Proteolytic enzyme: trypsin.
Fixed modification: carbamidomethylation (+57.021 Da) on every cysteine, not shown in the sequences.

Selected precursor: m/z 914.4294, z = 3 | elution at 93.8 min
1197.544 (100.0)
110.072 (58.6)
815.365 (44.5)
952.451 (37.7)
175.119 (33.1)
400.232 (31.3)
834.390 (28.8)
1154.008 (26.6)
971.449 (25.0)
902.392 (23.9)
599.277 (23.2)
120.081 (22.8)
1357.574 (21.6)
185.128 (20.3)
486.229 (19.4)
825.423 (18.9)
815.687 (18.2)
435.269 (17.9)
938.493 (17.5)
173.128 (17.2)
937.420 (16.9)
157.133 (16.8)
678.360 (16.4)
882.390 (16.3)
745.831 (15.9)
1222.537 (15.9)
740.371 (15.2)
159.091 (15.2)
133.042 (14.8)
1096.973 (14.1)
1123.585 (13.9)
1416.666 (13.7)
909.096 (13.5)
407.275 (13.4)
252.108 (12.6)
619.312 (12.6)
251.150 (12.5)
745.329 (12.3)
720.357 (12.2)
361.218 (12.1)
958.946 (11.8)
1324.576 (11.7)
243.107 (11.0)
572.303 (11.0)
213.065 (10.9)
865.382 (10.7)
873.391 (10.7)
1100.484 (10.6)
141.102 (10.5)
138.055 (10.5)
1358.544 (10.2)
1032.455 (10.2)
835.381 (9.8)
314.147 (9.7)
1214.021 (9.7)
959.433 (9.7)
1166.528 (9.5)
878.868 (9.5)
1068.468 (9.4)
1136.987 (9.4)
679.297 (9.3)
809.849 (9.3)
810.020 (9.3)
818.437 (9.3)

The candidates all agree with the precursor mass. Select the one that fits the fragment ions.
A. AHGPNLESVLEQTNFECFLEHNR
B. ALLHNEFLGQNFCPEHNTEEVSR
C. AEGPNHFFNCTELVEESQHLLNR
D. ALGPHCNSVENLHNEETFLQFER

ALLHNEFLGQNFCPEHNTEEVSR, choice B.

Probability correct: 99%
Ions assigned:
immonium H: 110.072
immonium F: 120.081
immonium C(cam): 133.042
a2+: 157.133
y1+: 175.119
b2+: 185.128
int. QN: 243.107
int. LH: 251.150
int. HN: 252.108
y3+: 361.218
a4+: 407.275
b4+: 435.269
y8++: 486.229
y10++: 599.277
y5+: 619.312
b6+: 678.360
y11++: 679.297
y6+: 720.357
y13++: 809.849
b7+: 825.423
y7+: 834.390
y15++: 902.392
b8+: 938.493
y16++: 958.946
y8+: 971.449
y17++: 1032.455
y18++: 1096.973
y9+: 1100.484
b10+: 1123.585
y19++: 1154.008
y10+: 1197.544
y20-NH3++: 1214.021
y20++: 1222.537
y11+: 1357.574